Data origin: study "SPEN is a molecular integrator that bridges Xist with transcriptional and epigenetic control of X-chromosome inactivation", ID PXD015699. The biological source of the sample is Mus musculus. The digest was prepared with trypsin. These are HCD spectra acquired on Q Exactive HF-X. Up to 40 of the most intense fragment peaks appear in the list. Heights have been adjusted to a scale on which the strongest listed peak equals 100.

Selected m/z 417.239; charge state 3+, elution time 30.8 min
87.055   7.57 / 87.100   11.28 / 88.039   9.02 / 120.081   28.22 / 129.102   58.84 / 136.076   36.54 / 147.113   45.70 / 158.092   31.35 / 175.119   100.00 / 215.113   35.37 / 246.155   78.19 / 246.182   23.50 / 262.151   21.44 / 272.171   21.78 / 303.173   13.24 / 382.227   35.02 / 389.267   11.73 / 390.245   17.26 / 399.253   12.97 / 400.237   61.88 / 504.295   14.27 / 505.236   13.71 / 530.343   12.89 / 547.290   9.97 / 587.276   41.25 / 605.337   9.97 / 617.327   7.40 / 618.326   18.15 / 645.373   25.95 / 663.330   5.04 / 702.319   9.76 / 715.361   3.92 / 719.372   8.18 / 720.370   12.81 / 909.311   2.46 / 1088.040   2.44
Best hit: RFLLDTNKSR
How sure: secure, 99%
Other possibilities: -
Modified residues: none | Share of listed intensity explained: 45% | Bonds covered: 6 of 9 | From protein: DNA replication licensing factor MCM6 (Mcm6, P97311) | Location: 190-199 | Taxon: Mus musculus | Observed mass: 1248.695 Da | Order not fixed by the main ion series: R1-L4
Assignments: y(1)+ = 175.119, y(2)+ = 262.151, y(3)+ = 390.245, y(4)+ = 504.295, y(5)+ = 605.337, y(5)++ = 303.173, y(6)+ = 720.370, b(4)+ = 530.343, b(5)+ = 645.373, y(1)-NH3+ = 158.092, b(3)-H2O+ = 399.253, b(3)-NH3+ = 400.237, a(3)+ = 389.267, immonium N = 87.055, immonium D = 88.039, immonium F = 120.081